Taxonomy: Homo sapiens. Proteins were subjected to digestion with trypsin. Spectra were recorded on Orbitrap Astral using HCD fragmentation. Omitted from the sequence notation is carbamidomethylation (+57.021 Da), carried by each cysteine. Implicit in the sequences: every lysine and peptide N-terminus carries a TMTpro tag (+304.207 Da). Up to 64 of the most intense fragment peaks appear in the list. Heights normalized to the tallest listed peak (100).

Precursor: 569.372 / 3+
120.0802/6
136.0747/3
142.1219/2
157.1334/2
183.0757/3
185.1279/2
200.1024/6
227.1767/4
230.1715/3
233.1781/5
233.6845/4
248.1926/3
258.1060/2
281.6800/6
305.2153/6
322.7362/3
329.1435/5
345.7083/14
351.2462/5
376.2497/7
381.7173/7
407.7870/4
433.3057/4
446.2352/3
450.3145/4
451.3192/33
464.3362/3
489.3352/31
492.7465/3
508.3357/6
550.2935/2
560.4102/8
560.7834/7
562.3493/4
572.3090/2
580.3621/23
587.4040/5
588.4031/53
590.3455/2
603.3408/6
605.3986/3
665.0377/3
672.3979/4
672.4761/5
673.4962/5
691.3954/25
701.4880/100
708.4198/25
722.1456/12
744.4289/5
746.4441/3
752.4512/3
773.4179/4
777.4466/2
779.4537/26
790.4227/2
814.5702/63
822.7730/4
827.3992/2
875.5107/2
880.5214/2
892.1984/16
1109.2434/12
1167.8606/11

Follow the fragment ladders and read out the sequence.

The precursor at m/z 569.372, charge 3+, has a neutral mass of 1705.094 Da.

y ions, from the C-terminus, starting at water plus a proton (19.018):
y1 451.3192: +432.3014 = K(+304.21)
y2 580.3621: +129.0429 = E
y3 708.4198: +128.0577 = Q
y4 779.4537: +71.0339 = A
Last y ion to MH+: 926.65 = a stretch that the mass alone does not identify

Reading the b ions from the N-terminus, with a proton (1.007) as the start:
b1 376.2497: +375.2424 = A with the terminal +304.21
b2 489.3352: +113.0855 = L/I
b3 588.4031: +99.0679 = V
b4 701.4880: +113.0849 = L/I
b5 814.5702: +113.0822 = L/I

The complement of y 779.4537 lies 113.08 from b 814.5702: L/I

ALVLLIAQEK is the matched peptide, and its calculated mass is 1705.100 Da. Caveat: nothing in these steps tells L from I.

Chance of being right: 0.99
Matched peaks:
157.1334	internal IA-CO
185.1279	internal IA
200.1024	internal AQ
227.1767	internal LL
258.1060	internal QE
281.6800	y2-H2O++
305.2153	tag ion
329.1435	internal AQE
345.7083	y3-H2O++
376.2497	b1
381.7173	y4-NH3++
433.3057	y1-H2O
451.3192	y1
489.3352	b2
560.4102	a3
562.3493	y2-H2O
580.3621	y2
588.4031	b3
673.4962	a4
691.3954	y3-NH3
701.4880	b4
708.4198	y3
779.4537	y4
814.5702	b5
875.5107	y5-NH3